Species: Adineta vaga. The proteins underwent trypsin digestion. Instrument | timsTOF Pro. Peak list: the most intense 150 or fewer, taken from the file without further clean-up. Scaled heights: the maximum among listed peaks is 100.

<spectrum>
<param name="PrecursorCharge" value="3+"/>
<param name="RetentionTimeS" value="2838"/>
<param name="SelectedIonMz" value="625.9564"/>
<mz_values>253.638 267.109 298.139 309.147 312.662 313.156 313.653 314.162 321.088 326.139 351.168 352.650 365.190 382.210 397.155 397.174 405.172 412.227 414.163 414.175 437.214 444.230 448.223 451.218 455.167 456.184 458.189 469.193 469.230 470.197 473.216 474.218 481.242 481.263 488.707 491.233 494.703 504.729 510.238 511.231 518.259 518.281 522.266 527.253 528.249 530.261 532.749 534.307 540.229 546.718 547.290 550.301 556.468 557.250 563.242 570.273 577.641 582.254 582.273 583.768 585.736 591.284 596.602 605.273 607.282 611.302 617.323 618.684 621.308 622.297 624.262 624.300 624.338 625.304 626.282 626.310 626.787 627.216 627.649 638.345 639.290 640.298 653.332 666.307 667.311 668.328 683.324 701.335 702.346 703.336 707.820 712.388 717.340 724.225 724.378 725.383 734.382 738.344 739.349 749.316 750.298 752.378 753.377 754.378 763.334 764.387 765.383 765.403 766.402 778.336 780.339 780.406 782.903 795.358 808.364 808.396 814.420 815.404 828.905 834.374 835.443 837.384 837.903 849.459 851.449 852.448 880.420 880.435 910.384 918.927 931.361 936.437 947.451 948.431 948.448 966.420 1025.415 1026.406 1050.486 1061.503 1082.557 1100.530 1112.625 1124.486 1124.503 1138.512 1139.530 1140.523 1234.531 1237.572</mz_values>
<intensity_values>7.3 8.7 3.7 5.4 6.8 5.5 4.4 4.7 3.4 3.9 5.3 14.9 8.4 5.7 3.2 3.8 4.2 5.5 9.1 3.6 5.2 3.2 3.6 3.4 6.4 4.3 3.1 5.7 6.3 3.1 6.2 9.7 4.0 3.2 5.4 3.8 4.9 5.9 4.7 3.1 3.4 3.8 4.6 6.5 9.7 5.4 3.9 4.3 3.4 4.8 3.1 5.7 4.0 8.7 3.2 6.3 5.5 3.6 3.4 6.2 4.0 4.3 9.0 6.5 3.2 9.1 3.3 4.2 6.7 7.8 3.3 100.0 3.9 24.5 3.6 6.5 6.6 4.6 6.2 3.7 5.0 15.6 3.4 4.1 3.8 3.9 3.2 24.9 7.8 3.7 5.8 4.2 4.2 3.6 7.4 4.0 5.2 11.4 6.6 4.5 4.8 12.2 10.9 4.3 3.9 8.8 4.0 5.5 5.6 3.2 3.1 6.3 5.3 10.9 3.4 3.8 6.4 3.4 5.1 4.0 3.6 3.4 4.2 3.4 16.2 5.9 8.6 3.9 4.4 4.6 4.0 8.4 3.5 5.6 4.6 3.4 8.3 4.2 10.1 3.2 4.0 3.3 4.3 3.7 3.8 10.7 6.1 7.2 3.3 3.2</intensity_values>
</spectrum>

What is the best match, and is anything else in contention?
1. AMIEHGLVDDGNPIEEH (0.99)

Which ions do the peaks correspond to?
y5 (624.300); y5 iso1 (625.304); b8 (851.449); b7 (752.378); y6 (738.344); y7 (795.358); b7 iso1 (753.377); b11 (1138.512); y3 (414.163); a6 (611.302); y2-H2O (267.109); y9 (1025.415); a7 (724.378); y6 iso1 (739.349); y5 iso2 (626.310); y4 (527.253); PIEE internal (469.230); b8 iso1 (852.448); y13-NH3^2+ (707.820); GNPI internal (382.210); IEHG internal (437.214); b6 (639.290); b9-H2O (948.448); y8 (910.384); b7 iso2 (754.378); b13-H2O^2+ (666.307); a7 iso1 (725.383); y10 (1124.486); b5 (582.273); y15^2+ (837.384); b12-H2O (1234.531); y7-NH3 (778.336); y11 (1237.572); MIEH internal (511.231)